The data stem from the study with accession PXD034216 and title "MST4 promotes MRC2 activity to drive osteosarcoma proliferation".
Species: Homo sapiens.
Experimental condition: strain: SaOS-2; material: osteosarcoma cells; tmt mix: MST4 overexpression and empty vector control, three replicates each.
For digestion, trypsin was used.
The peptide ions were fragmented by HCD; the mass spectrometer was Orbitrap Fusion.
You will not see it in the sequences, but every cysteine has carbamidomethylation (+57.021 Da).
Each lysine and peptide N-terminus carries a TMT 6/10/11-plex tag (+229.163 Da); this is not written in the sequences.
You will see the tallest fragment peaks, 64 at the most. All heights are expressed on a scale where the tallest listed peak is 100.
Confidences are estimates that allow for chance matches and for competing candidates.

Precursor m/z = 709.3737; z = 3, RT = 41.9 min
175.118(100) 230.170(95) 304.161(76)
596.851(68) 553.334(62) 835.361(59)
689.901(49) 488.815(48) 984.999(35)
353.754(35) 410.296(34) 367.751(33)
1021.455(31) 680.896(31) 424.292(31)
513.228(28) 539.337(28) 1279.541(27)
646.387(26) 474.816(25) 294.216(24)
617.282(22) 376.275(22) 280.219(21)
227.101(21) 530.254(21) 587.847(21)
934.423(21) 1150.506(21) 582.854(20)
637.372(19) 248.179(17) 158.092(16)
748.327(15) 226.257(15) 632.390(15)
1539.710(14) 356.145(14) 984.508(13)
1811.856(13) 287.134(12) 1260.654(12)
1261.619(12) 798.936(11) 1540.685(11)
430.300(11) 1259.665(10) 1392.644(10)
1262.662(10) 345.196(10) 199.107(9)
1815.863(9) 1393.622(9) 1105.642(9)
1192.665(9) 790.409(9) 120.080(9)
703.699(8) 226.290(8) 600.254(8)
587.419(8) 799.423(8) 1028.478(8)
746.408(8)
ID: KFLEESVSMSPEER
Probability correct: 90%
Mods: only the fixed ones; Formula: C87[13C]8H154N20[15N]2O30S; Theoretical neutral mass: 2125.1131 Da; Error: -6.5 ppm; Explained intensity: 68%; From protein: Ubiquitin carboxyl-terminal hydrolase isozyme L3 (UCHL3, P15374); Position in protein: 121-134; Protein's organism: Homo sapiens; Precursor neutral mass: 2125.099 Da; Order not fixed by the main ion series: P11-E12
Fragment matches: 175.118 -> y_1, 230.170 -> intact tag, 304.161 -> y_2, 596.851 -> b_6^2, 553.334 -> b_5^2, 835.361 -> y_7, 689.901 -> b_8^2, 488.815 -> b_4^2, 367.751 -> b_2^2, 1021.455 -> y_9, 680.896 -> b_8-H2O^2, 424.292 -> b_3^2, 513.228 -> y_4-NH3, 1279.541 -> y_11, 646.387 -> b_7^2, 294.216 -> b_1^2, 617.282 -> y_5, 227.101 -> internal PE, 530.254 -> y_4, 587.847 -> b_6-H2O^2, 934.423 -> y_8, 1150.506 -> y_10, 158.092 -> y_1-NH3, 748.327 -> y_6, 356.145 -> internal PEE, 287.134 -> y_2-NH3, 798.936 -> b_10^2, 199.107 -> internal PE-CO, 120.080 -> Imm-F, 703.699 -> precursor-NH3^3, 600.254 -> y_5-NH3, 746.408 -> b_9-H2O^2